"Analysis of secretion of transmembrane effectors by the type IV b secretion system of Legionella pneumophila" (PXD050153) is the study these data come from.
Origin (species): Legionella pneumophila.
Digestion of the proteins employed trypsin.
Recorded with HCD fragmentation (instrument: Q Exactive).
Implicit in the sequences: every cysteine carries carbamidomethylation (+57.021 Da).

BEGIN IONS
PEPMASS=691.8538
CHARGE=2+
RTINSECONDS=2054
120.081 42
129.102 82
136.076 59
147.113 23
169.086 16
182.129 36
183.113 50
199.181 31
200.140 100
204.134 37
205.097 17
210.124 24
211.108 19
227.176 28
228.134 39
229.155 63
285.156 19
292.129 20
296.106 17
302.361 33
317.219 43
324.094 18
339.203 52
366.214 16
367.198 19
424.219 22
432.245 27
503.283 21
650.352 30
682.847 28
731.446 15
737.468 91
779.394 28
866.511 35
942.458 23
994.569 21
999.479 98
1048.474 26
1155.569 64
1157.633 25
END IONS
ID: QVGVGYEFADLGK, probability 99%
Calculated mass: 1381.6878 Da; Precursor error: +3.8 ppm; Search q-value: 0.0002; Neutral mass: 1381.693 Da; Order taken from the database: Q1-V2
Peak identities: immonium F 120.081; y1-H2O 129.102; immonium Y 136.076; y1 147.113; a2 200.140; y2 204.134; b2-H2O 210.124; b2-NH3 211.108; b2 228.134; b3 285.156; y3 317.219; b4-H2O 366.214; b4-NH3 367.198; b5-NH3 424.219; y4 432.245; y5 503.283; y6 650.352; parent-H2O^2+ 682.847; y7 779.394; y8 942.458; y9 999.479; b10-H2O 1048.474; y11 1155.569